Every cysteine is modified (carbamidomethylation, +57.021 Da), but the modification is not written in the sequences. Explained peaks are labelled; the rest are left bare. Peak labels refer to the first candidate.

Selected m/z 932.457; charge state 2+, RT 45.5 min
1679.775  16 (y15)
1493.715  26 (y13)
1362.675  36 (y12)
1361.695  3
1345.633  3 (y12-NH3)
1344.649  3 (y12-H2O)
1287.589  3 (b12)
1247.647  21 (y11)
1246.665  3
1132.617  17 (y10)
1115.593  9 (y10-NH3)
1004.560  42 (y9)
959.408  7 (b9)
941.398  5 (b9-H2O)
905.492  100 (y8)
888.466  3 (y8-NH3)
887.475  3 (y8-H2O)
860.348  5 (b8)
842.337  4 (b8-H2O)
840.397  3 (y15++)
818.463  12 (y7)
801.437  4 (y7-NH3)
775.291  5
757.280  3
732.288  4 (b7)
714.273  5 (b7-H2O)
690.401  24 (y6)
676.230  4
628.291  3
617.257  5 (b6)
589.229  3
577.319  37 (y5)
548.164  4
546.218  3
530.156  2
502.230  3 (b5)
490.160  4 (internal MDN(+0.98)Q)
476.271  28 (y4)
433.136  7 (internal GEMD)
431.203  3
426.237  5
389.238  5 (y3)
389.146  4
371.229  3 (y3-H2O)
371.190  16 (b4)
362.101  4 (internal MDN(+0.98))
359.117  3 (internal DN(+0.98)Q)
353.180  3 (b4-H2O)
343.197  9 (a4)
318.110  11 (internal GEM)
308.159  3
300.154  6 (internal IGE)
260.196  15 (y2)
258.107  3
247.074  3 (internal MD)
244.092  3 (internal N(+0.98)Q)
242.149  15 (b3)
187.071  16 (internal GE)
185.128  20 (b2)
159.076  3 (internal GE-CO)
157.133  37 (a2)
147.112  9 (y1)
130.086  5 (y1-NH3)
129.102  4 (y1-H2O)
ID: AIGEMDN(+0.98)QVSQLTSELK - near certain
Mods: deamidation on N7
Chemical formula: C77H130N20O31S
Bonds covered: 15 of 16
Protein match: Collectin-11 (COLEC11, Q9BWP8)
Location: 121-137
Species: Homo sapiens

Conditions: Sample origin: Homo sapiens. Proteins were digested with trypsin. Fragmentation by HCD.